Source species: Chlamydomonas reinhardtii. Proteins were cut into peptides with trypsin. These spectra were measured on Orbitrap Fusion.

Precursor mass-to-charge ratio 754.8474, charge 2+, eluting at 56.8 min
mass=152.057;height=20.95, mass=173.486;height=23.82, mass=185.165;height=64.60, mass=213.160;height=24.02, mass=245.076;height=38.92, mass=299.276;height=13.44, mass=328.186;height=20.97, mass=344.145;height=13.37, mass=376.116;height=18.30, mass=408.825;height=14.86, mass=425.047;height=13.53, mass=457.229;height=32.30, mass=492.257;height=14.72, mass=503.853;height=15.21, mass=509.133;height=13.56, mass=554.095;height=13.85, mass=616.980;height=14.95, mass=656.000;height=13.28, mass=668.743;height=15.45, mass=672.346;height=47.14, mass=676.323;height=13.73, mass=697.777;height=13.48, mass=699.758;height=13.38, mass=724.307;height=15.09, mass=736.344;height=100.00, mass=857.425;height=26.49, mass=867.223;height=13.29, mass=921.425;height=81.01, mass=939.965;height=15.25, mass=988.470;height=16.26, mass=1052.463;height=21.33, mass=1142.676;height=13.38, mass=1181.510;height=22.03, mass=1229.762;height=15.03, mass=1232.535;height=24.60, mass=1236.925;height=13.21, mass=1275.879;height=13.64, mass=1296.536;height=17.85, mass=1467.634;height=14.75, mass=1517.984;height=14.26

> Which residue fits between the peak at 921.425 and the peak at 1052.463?
Difference 131.038, in line with methionine (M) (residue mass 131.040).

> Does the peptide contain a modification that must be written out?
Yes, it bears oxidation on M9.

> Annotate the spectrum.
185.165 -> a2, 213.160 -> b2, 245.076 -> int. DE, 328.186 -> b3, 344.145 -> int. VDE, 376.116 -> int. DEM, 457.229 -> b4, 492.257 -> y4, 672.346 -> y6-CH4SO, 736.344 -> y6, 857.425 -> y8-CH4SO, 921.425 -> y8, 988.470 -> y9-CH4SO, 1052.463 -> y9, 1181.510 -> y10, 1232.535 -> y11-CH4SO, 1296.536 -> y11

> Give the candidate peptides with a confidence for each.
LVDEMGQPM(ox)GPYR (prob. 0.99)

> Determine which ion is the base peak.
At m/z 736.344: y6, corresponding to the last 6 residues (PMGPYR), charge 1+.

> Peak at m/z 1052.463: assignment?
The ion at m/z 1052.463 is y9, corresponding to the last 9 residues (MGQPMGPYR), charge 1+.

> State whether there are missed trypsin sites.
Missed cleavages: none.